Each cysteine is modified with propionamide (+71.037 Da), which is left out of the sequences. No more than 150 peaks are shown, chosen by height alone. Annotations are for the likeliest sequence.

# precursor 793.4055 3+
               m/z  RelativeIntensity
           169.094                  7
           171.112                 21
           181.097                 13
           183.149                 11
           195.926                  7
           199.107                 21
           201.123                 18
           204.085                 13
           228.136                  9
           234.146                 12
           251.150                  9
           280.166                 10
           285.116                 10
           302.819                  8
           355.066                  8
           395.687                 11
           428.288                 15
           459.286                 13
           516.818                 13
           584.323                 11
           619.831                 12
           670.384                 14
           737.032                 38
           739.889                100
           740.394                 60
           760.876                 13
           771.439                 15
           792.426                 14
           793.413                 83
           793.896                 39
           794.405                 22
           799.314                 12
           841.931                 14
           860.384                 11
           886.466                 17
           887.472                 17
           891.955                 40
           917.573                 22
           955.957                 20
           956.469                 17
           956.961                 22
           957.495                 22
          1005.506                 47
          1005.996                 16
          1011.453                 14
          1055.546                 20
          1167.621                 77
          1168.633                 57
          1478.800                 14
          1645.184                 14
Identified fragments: y4 428.29, y8 917.57, y8 2+ 459.29, y13 1478.80, y13 2+ 739.89, y17 2+ 955.96, y18 2+ 1005.51, b2 171.11, y13 2+ iso1 740.39
Hits:
1. VAPTVETSDPYADDPVRHPALK (90%)
Chemical formula: C105H164N28O35
Precursor error: +1.4 ppm
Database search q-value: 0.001
Taxon: Homo sapiens
Observed mass: 2377.195 Da

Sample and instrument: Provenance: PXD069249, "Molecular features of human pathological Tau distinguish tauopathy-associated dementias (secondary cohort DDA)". Material from Homo sapiens was analysed. Brain homogenised, sarkosyl-insoluble fraction isolated, FASP digestion with trypsin, C18 desalting; nanoLC (120 min gradient, C18) on Q Exactive, label-free DDA with HCD. Recorded for this sample: material: brain tissue, Brodmann area 39; extract: sarkosyl-insoluble fraction; clinical group: progressive supranuclear palsy. Digestion was done with trypsin. MS instrument: Q Exactive HF | fragmentation: HCD.